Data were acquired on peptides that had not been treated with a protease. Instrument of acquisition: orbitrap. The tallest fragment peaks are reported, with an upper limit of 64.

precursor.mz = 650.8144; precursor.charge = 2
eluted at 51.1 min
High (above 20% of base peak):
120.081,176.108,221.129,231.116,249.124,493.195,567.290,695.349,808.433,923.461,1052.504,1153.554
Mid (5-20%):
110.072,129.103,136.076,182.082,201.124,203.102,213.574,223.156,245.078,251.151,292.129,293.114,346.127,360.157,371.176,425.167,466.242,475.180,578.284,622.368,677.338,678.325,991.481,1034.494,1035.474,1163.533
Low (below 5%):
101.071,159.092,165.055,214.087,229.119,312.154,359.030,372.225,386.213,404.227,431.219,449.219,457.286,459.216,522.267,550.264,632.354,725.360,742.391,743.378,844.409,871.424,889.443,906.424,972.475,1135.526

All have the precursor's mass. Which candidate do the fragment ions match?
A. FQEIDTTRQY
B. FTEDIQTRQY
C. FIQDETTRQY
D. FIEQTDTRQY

Pick B, FTEDIQTRQY. The b and y ion matches total 5 for A, 11 for B, 5 for C and 5 for D.

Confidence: 99%
Fragment ions:
1052.504,y8
120.081,immonium F
695.349,y5
923.461,y7
221.129,a2
808.433,y6
567.290,y4
231.116,b2-18
249.124,b2
1153.554,y9
493.195,b4
466.242,y3
346.127,internal TED
136.076,immonium Y
1034.494,y8-18
678.325,y5-17
360.157,b3-18
292.129,y2-18
245.078,internal ED
182.082,y1
293.114,y2-17
1035.474,y8-17
677.338,y5-18
991.481,b8
475.180,b4-18
201.124,internal DI-28
101.071,immonium Q
550.264,y4-17
229.119,internal DI
386.213,internal QTR
449.219,y3-17